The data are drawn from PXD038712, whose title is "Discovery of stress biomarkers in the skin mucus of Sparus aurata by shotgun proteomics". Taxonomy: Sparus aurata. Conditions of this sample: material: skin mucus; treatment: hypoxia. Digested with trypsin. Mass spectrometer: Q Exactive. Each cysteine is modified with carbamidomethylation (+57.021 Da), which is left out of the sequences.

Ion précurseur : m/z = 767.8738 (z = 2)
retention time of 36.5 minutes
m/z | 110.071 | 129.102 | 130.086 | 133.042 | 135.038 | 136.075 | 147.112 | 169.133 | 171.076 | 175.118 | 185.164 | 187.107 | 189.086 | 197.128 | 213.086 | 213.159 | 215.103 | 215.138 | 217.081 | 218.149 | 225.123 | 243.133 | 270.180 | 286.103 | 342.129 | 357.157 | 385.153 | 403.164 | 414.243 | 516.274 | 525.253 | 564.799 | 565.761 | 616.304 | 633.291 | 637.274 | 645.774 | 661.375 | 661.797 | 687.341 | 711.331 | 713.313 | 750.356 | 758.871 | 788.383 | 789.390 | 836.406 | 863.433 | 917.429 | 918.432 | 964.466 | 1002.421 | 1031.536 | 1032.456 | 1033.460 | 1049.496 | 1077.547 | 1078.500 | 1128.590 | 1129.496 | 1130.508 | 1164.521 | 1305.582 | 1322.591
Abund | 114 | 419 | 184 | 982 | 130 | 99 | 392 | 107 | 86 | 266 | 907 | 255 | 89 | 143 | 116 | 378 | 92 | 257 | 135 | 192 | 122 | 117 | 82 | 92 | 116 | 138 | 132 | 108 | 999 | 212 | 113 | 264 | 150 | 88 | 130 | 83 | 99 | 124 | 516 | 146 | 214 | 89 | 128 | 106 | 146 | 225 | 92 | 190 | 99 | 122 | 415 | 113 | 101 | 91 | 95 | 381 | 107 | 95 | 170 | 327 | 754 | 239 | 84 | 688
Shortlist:
#1 LVGTDGESDRTWAK: 0.90
Molecular formula: C65H103N19O24; Precursor mass error: -6.0 ppm; Cleavages seen: 9 of 13; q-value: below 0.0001; Precursor neutral mass: 1533.733 Da; Order taken from the database: G6-E7, S8-D9, R10-W12
Peak labels: 129.102 (y1-H2O), 130.086 (y1-NH3), 147.112 (y1), 185.164 (a2), 213.159 (b2), 218.149 (y2), 270.180 (b3), 525.253 (y9^2), 633.291 (y11^2), 661.375 (y5), 661.797 (y12^2), 711.331 (y13^2), 758.871 (precursor-H2O^2), 863.433 (y7), 1049.496 (y9), 1164.521 (y10), 1322.591 (y12)